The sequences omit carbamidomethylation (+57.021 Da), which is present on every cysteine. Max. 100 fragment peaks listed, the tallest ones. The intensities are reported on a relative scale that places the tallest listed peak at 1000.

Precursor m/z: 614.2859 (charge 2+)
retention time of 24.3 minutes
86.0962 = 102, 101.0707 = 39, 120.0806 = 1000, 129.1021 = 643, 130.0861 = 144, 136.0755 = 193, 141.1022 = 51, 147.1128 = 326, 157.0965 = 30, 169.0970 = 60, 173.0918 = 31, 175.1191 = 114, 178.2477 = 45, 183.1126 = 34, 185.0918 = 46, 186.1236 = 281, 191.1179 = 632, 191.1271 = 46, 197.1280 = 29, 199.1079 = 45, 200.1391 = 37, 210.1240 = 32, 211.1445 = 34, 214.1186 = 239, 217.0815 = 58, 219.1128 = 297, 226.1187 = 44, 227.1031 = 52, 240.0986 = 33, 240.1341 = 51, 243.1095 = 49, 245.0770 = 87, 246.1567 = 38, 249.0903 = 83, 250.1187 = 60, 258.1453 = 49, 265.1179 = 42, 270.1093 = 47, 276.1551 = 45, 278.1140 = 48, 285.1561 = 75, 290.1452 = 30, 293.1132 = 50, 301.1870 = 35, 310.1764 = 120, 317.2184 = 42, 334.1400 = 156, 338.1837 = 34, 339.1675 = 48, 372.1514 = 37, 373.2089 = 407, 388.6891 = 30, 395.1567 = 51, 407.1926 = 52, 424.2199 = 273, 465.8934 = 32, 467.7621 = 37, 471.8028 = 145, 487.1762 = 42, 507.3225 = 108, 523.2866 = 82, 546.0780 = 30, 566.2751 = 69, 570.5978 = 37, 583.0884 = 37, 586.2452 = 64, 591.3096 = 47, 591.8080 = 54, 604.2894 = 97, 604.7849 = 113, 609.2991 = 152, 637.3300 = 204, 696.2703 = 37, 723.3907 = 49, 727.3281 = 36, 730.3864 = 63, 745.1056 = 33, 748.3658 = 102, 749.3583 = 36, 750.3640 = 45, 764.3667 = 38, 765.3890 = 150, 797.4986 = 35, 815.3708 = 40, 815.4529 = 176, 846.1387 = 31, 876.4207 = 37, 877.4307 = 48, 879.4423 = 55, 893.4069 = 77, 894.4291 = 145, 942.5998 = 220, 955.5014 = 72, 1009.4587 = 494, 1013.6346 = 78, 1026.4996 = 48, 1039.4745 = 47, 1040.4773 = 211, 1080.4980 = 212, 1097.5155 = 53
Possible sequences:
1. FADEQNVNYK	99%
Chemical formula: C54H78N14O19 | Backbone bonds with an ion: 9 of 9 | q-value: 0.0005 | Cleavage: one end was not made by the enzyme | Residues the ladder does not order: none
Assigned peaks: Imm-F (120.08), y1-H2O (129.10), a2 (191.12), y8 (1009.46), y1 (147.11), b2 (219.11), internal-NV-CO (186.12), y3 (424.22), internal-NV (214.12), y9 (1080.50), y5 (637.33), Imm-Y (136.08), b3 (334.14), y6 (765.39), y7 (894.43), y1-NH3 (130.09), y2 (310.18), y6-NH3 (748.37), internal-DE (245.08), y4 (523.29), internal-NY-CO (250.12), internal-DE-CO (217.08), y3-NH3 (407.19), internal-QN (243.11), internal-NY (278.11), internal-DEQN (487.18), Imm-Q (101.07), internal-EQN (372.15), y7-H2O (876.42)

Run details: The biological material was derived from Prevotella intermedia ATCC 25611 = DSM 20706. Sample details: strain: ATCC 25611. The protease here was trypsin. Instrument used: Orbitrap Fusion Lumos.